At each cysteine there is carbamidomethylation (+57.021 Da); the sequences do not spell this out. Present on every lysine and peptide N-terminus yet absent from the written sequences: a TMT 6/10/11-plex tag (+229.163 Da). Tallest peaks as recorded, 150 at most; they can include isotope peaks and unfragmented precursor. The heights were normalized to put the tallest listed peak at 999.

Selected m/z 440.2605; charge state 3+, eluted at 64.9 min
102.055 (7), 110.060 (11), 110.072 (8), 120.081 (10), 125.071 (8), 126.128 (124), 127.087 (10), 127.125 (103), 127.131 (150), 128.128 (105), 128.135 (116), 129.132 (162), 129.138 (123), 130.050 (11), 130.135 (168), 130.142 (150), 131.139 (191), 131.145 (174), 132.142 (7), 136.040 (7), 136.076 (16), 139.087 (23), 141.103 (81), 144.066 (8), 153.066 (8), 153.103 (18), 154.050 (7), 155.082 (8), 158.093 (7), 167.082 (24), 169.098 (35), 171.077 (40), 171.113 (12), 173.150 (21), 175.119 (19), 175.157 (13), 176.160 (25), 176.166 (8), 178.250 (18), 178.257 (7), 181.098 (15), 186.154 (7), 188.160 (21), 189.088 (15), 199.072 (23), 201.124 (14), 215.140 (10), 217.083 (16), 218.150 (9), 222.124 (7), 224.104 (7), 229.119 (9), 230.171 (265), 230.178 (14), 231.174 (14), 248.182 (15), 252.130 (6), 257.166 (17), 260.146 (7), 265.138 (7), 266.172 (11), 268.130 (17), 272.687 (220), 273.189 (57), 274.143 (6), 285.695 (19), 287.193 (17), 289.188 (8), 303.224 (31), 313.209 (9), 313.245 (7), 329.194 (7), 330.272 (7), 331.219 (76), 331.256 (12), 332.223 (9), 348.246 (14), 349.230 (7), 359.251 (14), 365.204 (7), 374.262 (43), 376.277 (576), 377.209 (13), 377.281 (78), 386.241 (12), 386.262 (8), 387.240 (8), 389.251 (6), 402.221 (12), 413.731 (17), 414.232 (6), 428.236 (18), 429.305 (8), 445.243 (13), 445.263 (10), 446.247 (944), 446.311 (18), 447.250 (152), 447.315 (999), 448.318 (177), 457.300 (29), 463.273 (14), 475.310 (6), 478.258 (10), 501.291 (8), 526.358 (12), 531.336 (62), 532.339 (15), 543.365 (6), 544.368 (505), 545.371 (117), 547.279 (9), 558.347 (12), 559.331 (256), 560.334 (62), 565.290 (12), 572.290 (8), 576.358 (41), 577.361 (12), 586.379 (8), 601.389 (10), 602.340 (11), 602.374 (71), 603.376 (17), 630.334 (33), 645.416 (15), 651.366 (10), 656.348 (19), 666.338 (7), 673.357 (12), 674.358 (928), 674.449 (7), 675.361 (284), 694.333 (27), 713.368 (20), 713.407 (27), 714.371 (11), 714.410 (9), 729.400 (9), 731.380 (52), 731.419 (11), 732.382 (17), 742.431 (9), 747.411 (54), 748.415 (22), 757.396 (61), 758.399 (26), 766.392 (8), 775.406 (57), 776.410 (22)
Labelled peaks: 376.28 -> y1, 447.32 -> y2, 544.37 -> y3, 272.69 -> y3²⁺, 645.42 -> y4, 331.22 -> b1, 446.25 -> b2, 559.33 -> b3, 674.36 -> b4, 775.41 -> b5, 359.25 -> y1-NH3, 429.31 -> y2-H2O, 526.36 -> y3-H2O, 742.43 -> y5-H2O, 428.24 -> b2-H2O, 656.35 -> b4-H2O, 757.40 -> b5-H2O, 303.22 -> a1, 531.34 -> a3, 747.41 -> a5, 141.10 -> int. PA-CO, 169.10 -> int. PA, 189.09 -> int. DT-CO, 199.07 -> int. DT-H2O, 201.12 -> int. DI-CO, 217.08 -> int. DT, 229.12 -> int. DI, 230.17 -> cleaved tag, 126.13 -> reporter, 127.13 -> reporter, 127.13 -> reporter, 128.13 -> reporter, 128.14 -> reporter, 129.13 -> reporter, 129.14 -> reporter, 130.14 -> reporter, 130.14 -> reporter, 131.14 -> reporter, 131.15 -> reporter, 132.14 -> reporter isotope, 231.17 -> cleaved tag isotope, 273.19 -> y3²⁺ isotope, 332.22 -> b1 isotope, 377.28 -> y1 isotope, 447.25 -> b2 isotope, 448.32 -> y2 isotope, 532.34 -> a3 isotope, 545.37 -> y3 isotope, 560.33 -> b3 isotope, 675.36 -> b4 isotope, 748.42 -> a5 isotope, 758.40 -> b5-H2O isotope, 776.41 -> b5 isotope
Top hit: TDIDTPAK [99%]
Mods: only the fixed ones
Elemental formula: C52[13C]8H101N11[15N]2O19
Calculated mass: 1317.7546 Da
Mass error: +3.9 ppm
Intensity explained: 85%
From protein: D-alanyl carrier protein (dltC, B8FZF2)
Protein positions: 59-66
Species: Desulfitobacterium hafniense
Precursor neutral mass: 1317.760 Da
Order not shown by the fragments: none

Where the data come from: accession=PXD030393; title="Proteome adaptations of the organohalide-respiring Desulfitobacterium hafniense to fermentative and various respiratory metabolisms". The sample was sourced from Desulfitobacterium hafniense DCB-2. Proteins were subjected to digestion with trypsin. Acquisition: HCD on Orbitrap Fusion Lumos.